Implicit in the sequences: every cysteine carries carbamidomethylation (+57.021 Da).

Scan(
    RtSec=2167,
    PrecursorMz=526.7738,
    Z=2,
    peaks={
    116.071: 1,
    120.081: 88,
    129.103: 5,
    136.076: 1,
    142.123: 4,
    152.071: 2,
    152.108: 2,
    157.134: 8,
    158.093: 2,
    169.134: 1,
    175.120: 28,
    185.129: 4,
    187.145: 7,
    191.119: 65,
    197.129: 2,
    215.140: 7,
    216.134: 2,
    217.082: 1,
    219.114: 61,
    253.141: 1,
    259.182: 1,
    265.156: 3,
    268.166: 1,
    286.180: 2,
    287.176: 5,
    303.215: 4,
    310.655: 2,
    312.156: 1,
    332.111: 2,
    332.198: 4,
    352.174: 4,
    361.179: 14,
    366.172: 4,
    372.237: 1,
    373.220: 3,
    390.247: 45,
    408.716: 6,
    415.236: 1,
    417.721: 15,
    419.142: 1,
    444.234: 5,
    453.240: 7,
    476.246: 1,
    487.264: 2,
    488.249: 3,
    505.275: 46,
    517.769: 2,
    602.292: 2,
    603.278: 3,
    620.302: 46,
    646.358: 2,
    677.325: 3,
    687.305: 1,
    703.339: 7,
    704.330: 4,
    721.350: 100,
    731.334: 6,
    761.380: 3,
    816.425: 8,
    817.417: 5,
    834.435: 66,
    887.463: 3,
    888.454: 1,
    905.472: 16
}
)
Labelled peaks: y1 +R = 175.12, y2 +K = 303.22, y3 +S = 390.25, y4 +D = 505.28, y4++ = 253.14, y5 +D = 620.30, y5++ = 310.66, y6 +T = 721.35, y6++ = 361.18, y7 +L = 834.44, y7++ = 417.72, y8 +A = 905.47, y8++ = 453.24, b2 +FA = 219.11, b3 +L = 332.20, y1-NH3 = 158.09, y3-H2O = 372.24, y3-NH3 = 373.22, y4-H2O = 487.26, y4-NH3 = 488.25, y5-H2O = 602.29, y5-NH3 = 603.28, y6-H2O = 703.34, y6-NH3 = 704.33, y6-H2O++ = 352.17, y7-H2O = 816.43, y7-H2O++ = 408.72, y8-H2O = 887.46, y8-NH3 = 888.45, y8-H2O++ = 444.23, b4-H2O = 415.24, a2 = 191.12, precursor-H2O++ = 517.77, internal AL-CO = 157.13, internal AL = 185.13, internal LT-CO = 187.15, internal LT-H2O = 197.13, internal LT = 215.14, internal SK = 216.13, internal TD = 217.08, internal TDD = 332.11, internal TDDS = 419.14, imm F = 120.08
Candidates, best first:
* FALTDDSKR (99%)
Modified residues: none | Formula: C45H73N13O16 | Theoretical neutral mass: 1051.5298 Da | Matched intensity: 93% | Protein: tRNA (guanine-N(7)-)-methyltransferase non-catalytic subunit WDR4 (WDR4, P57081) | Residues: 76-84 | Organism: Homo sapiens | Precursor neutral mass: 1051.533 Da | Order not fixed by the main ion series: none

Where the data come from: The analysed material came from Homo sapiens. The technique used to fragment the peptides was HCD.